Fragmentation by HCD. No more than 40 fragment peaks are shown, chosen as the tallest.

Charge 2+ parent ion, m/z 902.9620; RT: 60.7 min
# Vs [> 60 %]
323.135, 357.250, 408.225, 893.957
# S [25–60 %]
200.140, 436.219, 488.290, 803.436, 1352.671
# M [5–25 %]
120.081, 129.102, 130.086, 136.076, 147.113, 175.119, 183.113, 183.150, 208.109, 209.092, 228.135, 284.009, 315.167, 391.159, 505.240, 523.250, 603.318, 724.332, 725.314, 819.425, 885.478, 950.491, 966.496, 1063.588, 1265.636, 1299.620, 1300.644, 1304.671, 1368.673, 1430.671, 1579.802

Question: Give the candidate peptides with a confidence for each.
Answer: QPNISSDLFSLDMPLK
Assignment confidence: 99%

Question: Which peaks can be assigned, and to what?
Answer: 120.081 imm. F; 129.102 y1-H2O; 130.086 y1-NH3; 147.113 y1; 200.140 NI-CO internal; 208.109 b2-H2O; 209.092 b2-NH3; 228.135 NI internal; 315.167 NIS internal; 323.135 b3-NH3; 357.250 y3; 436.219 b4-NH3; 488.290 y4; 523.250 b5-NH3; 603.318 y5; 724.332 b7-H2O; 725.314 b7-NH3; 803.436 y7; 893.957 precursor-H2O++; 950.491 y8; 1063.588 y9; 1265.636 y11; 1299.620 b12-H2O; 1352.671 y12; 1430.671 b13-H2O; 1579.802 y14